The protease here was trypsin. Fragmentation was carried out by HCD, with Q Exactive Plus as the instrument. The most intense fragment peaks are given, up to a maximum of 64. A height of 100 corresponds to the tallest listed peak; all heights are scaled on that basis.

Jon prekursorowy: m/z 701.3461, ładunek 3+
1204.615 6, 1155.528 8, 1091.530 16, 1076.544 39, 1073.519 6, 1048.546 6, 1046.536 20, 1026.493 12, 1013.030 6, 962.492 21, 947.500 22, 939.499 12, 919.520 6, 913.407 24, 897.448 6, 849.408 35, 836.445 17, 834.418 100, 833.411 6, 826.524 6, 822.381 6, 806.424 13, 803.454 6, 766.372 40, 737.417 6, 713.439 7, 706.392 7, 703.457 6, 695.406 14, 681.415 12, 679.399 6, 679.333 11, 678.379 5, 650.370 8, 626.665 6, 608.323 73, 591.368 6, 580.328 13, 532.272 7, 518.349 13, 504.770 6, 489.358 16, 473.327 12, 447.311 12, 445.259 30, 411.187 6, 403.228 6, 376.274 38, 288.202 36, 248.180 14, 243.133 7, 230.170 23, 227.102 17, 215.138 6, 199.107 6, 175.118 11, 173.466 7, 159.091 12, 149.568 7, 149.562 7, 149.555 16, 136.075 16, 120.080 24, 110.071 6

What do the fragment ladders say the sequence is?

The 3+ precursor at m/z 701.3461 corresponds to a neutral mass of 2101.016 Da.

Series: y; read from: C-terminus; start: water plus a proton (19.018):
y1 175.118: +156.100 = R
y2 288.202: +113.084 = L/I
y3 403.228: +115.026 = D
y4 532.272: +129.044 = E
y5 679.333: +147.061 = F
y6 766.372: +87.039 = S
y7 913.407: +147.035 = M(+15.99)
y8 1026.493: +113.086 = L/I
y9 1155.528: +129.035 = E
Mass difference, last y ion to MH+: 946.50 = a gap, not read here

We read the b series from the N-terminus, starting from a proton (1.007):
b2 445.259: +444.252 = a gap (could be N + T, or Q + S, after taking off the terminal +229.16, in either order)
b3 608.323: +163.064 = Y
b5 834.418: +226.095 = a gap (could be E + P, in either order)
b6 947.500: +113.082 = L/I
b7 1076.544: +129.044 = E

Result: (444.252 Da)Y(226.095 Da)LELM[+15.9949]SFEDLR, incomplete where a mass is shown. Each L may be isoleucine.

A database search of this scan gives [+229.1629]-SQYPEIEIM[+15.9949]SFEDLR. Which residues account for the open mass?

444.252 Da is [+229.1629]-SQ, whose residues add up to 444.254.
226.095 Da is PE, whose residues add up to 226.095.
Whole peptide: calculated 2101.024 Da, measured 2101.016.

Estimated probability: 0.99
Peak labels:
120.080: imm(F)
136.075: imm(Y)
175.118: y1+
199.107: PE-CO internal
215.138: EI-CO internal
227.102: PE internal
230.170: tag ion
243.133: EI internal
288.202: y2+
403.228: y3+
445.259: b2+
532.272: y4+
580.328: a3+
608.323: b3+
679.333: y5+
766.372: y6+
806.424: a5+
834.418: b5+
849.408: y7-CH4SO+
913.407: y7+
947.500: b6+
962.492: y8-CH4SO+
1026.493: y8+
1048.546: a7+
1076.544: b7+
1091.530: y9-CH4SO+
1155.528: y9+
1204.615: y10-CH4SO+